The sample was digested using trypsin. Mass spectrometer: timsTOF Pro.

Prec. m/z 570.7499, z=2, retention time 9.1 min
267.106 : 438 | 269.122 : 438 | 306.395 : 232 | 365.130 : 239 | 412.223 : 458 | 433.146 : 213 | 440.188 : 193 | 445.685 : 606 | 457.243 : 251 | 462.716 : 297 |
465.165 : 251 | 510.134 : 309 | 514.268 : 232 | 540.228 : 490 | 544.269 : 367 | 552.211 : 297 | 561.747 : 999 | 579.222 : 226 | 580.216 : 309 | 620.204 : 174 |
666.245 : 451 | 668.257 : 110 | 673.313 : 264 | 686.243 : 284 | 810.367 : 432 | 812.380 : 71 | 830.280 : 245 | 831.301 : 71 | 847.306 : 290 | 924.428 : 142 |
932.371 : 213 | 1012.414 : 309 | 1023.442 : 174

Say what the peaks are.
y3 457.243 | y4 544.269 | y5 673.313 | y6 810.367 | y7 924.428 | y7++ 462.716 | b7 847.306 | b5-H2O 579.222 | b6-H2O 666.245 | b7-NH3 830.280 | prec-H2O++ 561.747

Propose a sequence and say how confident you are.
ESNHESYFK
Confidence: almost certain

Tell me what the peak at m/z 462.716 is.
That's y7++ at m/z 462.716, in other words the last 7 residues (NHESYFK), charge 2+.

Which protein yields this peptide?
Cystatin fetuin-A-type domain-containing protein (A0A8C2G1P3, Cyprinus carpio), residues 173 to 181 (shared; other genes: 6).